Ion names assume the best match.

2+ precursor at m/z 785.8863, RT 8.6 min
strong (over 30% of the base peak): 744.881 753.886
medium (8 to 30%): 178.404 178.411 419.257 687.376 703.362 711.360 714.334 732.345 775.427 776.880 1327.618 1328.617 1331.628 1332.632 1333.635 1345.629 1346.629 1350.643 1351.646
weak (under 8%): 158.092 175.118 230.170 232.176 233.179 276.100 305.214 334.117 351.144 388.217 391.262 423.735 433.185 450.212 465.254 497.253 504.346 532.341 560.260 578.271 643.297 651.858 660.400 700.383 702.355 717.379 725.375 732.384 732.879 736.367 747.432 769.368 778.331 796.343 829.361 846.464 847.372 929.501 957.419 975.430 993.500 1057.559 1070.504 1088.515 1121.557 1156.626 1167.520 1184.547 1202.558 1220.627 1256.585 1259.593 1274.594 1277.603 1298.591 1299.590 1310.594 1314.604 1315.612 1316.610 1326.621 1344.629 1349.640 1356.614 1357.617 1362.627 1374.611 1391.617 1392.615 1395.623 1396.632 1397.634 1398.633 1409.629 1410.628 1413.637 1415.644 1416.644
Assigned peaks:
b4	775.427
prec-H2O++	776.880
b1	419.257
b5	846.464
y1	175.118
y6	796.343
b2	532.341
b3	660.400
a4	747.432
intact tag	305.214
a2	504.346
a1	391.262
y1-NH3	158.092
Ranked matches:
1. (tmtpro)-NLQDAM(diox)QVC(cam)R (low)
Precursor neutral mass: 1569.758 Da

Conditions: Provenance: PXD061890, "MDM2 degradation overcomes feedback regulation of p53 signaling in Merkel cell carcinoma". The sample originates from Homo sapiens. Protease for the digest: trypsin. Which instrument and fragmentation? Orbitrap Fusion Lumos and HCD.